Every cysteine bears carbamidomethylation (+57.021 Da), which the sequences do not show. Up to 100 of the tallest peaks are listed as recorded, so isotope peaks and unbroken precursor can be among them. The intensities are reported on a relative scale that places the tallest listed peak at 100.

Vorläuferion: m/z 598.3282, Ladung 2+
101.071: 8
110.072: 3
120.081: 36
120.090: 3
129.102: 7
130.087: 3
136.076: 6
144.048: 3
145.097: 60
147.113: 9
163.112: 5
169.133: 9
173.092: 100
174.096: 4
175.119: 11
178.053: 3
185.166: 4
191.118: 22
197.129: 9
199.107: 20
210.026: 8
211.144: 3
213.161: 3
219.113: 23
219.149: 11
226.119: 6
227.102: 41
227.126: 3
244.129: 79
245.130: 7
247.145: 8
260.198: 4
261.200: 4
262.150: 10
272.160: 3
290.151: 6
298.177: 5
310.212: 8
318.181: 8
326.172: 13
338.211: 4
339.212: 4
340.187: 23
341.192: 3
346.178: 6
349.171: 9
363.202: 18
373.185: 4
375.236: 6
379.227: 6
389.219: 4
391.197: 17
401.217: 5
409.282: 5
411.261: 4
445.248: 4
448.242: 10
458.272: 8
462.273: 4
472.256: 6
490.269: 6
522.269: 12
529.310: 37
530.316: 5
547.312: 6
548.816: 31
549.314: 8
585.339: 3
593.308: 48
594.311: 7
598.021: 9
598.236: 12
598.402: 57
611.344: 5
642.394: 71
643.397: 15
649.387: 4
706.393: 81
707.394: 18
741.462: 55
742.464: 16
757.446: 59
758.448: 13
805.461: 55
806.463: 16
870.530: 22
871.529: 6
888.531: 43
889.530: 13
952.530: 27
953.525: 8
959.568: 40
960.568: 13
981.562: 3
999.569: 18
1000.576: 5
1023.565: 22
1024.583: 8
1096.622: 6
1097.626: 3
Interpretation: TAAFVLAM[Oxidation]LSR
P(correct): 0.99
Other candidates: n/a
Chemical formula: C53H90N14O15S
Mass error: -1.0 ppm
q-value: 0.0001
Ion assignments: immonium F (120.081), a2 (145.097), b2 (173.092), b2 iso1 (174.096), y1 (175.119), int. VL-CO (185.166), int. AF-CO (191.118), int. VL (213.161), int. AF (219.113), int. FV-CO (219.149), b3-H2O (226.119), b3 (244.129), b3 iso1 (245.130), int. FV (247.145), y2 (262.150), int. AAF (290.151), int. AFV (318.181), a4 (363.202), b4-H2O (373.185), y3 (375.236), int. AAFV (389.219), b4 (391.197), int. LAM[Oxidation]L (445.248), y4-CH4SO (458.272), a5 (462.273), b5-H2O (472.256), b5 (490.269), y4 (522.269), y5-CH4SO (529.310), y5-CH4SO iso1 (530.316), b6-H2O (585.339), y5 (593.308), y5 iso1 (594.311), y6-CH4SO (642.394), y6-CH4SO iso1 (643.397), y6 (706.393), y6 iso1 (707.394), y7-CH4SO (741.462), y7-CH4SO iso1 (742.464), y7 (805.461), y7 iso1 (806.463), y8-CH4SO (888.531), y8-CH4SO iso1 (889.530), y8 (952.530), y8 iso1 (953.525), y9-CH4SO (959.568), y9-CH4SO iso1 (960.568), y9 (1023.565)
Likely also present: VPELPLVVSDK, charge 2, m/z 598.35; its peaks: y1 (147.113), b2 (197.129), b3 (326.172), y3 (349.171), y4 (448.242), y5 (547.312), y7 (757.446), y8 (870.530), y9 (999.569), y10 (1096.622)

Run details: Cleavage enzyme: trypsin. Run on Q Exactive, fragmented with HCD.